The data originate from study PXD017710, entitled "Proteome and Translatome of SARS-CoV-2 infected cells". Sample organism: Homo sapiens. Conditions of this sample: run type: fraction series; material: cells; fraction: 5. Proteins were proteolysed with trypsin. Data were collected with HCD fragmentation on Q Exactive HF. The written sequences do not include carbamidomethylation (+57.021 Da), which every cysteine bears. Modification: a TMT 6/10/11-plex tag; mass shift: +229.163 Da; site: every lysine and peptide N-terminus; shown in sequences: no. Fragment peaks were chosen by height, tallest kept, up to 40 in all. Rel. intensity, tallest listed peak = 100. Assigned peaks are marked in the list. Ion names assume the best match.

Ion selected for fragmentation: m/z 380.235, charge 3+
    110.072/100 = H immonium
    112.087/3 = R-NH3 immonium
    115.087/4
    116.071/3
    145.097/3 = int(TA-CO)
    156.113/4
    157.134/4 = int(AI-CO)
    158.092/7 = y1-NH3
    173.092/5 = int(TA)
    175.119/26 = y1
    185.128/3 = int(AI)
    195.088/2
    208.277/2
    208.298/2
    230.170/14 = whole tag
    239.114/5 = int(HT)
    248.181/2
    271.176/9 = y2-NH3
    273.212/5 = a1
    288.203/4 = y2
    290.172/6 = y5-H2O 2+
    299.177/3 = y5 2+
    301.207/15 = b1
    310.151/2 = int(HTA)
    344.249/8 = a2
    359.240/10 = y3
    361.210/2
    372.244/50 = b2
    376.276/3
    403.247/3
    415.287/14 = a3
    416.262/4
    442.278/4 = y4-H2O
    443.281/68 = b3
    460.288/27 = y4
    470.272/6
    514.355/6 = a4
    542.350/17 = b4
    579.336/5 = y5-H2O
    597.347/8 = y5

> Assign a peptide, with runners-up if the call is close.
  AAAVHTAIR: firm

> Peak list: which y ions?
y1, y2, y3, y4 and y5.